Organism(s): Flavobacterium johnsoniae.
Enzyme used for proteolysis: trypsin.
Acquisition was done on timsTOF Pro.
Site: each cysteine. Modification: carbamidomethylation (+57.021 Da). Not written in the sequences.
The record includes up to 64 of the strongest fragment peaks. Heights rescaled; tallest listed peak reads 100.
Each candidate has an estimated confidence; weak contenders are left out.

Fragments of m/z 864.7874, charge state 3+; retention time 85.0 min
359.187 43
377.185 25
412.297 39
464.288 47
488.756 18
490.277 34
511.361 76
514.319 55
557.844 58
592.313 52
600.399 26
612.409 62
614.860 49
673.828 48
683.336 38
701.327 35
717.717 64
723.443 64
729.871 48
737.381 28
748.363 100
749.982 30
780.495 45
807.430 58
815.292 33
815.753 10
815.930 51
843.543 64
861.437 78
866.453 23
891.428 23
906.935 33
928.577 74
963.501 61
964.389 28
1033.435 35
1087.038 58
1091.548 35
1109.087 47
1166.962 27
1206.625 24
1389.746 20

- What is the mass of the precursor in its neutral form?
  Using (m/z − 1.00728) × 3, the mass is 2591.340 Da.

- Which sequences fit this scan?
  - KLAVVTPAFVSDCLETLEEIAMR, probability 99%

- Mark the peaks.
  490.277 is y4; 748.363 is y6; 861.437 is y7; 1091.548 is y9; 906.935 is y15^2; 412.297 is b4; 511.361 is b5; 612.409 is b6; 780.495 is b8; 464.288 is b9^2; 614.860 is b12^2; 815.930 is b15^2; 866.453 is b16^2; 359.187 is y3-H2O; 673.828 is y11-H2O^2; 807.430 is b15-NH3^2

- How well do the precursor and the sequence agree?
  Compared with the calculated m/z (864.7852), the error amounts to +2.5 ppm.

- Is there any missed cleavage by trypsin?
  Missed after K1; count 1.

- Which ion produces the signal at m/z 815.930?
  The peak at m/z 815.930 is assigned to b15^2, which represents the first 15 residues (KLAVVTPAFVSDCLE), charge 2+.

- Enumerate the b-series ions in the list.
  b4, b5, b6, b8, b9, b12, b15 and b16.